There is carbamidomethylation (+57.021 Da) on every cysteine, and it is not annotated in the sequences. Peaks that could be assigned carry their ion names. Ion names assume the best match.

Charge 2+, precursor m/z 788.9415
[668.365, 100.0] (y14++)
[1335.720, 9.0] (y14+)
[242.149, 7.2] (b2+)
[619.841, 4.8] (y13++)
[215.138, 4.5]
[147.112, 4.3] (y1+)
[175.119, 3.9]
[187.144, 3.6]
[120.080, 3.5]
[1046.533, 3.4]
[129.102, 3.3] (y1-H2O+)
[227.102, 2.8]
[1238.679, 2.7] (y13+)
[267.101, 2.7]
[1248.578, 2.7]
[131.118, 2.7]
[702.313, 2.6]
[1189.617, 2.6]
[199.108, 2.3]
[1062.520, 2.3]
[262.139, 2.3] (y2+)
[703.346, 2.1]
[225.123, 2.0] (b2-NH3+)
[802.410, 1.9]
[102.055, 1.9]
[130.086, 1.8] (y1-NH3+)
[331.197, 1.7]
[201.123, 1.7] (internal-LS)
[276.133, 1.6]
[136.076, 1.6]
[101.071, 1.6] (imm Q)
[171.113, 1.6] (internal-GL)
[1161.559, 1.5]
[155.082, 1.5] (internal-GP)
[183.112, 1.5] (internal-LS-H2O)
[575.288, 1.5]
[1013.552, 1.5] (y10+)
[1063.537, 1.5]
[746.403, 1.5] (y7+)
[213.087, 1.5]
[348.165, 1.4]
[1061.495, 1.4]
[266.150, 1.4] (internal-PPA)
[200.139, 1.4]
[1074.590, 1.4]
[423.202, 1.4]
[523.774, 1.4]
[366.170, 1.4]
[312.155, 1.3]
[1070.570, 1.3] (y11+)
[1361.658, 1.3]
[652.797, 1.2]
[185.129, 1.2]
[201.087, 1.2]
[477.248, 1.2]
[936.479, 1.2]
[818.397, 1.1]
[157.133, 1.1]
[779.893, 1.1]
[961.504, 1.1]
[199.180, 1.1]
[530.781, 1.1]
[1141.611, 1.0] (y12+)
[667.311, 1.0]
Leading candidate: LQPPAGPGLSGNLLDK 99%
Molecular formula: C70H117N19O22 | Calculated mass: 1575.8621 Da | Share of listed intensity explained: 65% | Bonds covered: 8 of 15 | Measured neutral mass: 1575.868 Da | Order not shown by the fragments: L1-Q2, P7-L9, S10-L14

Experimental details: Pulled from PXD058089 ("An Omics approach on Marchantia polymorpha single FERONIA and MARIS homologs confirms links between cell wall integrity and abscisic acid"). Origin (species): Marchantia polymorpha. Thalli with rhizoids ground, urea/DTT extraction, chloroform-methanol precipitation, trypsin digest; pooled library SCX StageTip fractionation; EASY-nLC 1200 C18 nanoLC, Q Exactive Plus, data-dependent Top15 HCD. The protease here was trypsin. Run on Q Exactive Plus, fragmented with HCD.